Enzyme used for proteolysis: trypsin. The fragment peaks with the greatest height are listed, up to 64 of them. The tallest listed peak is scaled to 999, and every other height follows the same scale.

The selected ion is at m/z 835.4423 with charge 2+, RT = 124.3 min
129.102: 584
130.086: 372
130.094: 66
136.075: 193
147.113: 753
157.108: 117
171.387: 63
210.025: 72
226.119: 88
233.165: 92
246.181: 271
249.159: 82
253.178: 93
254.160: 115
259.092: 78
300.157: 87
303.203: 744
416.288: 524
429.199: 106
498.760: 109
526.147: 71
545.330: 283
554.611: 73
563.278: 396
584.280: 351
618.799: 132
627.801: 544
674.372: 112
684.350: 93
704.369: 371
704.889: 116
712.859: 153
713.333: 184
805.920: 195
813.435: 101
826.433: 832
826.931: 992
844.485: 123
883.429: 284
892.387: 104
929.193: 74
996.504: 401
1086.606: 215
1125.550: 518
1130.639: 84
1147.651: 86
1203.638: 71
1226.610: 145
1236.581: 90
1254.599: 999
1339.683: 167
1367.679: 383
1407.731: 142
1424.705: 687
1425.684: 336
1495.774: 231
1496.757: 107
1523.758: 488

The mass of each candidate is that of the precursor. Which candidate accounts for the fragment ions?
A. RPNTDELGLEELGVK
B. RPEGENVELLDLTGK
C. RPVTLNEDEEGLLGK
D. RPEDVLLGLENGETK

RPNTDELGLEELGVK, option A.

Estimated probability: 0.99
Marked peaks: y1 (147.11), y2 (246.18), y3 (303.20), y4 (416.29), y5 (545.33), y6 (674.37), y8 (844.49), y10 (1086.61), b2 (254.16), b5 (584.28), b8 (883.43), b9 (996.50), b9++ (498.76), b10 (1125.55), b10++ (563.28), b11 (1254.60), b11++ (627.80), b12 (1367.68), b12++ (684.35), b13 (1424.71), b13++ (712.86), b14 (1523.76), y1-H2O (129.10), y1-NH3 (130.09), y14-H2O (1495.77), y14-NH3 (1496.76), b11-H2O (1236.58), b11-H2O++ (618.80), a11 (1226.61), a12 (1339.68), prec-H2O++ (826.43), prec-NH3++ (826.93), internal-EE (259.09), internal-ELG (300.16), internal-GLEE (429.20)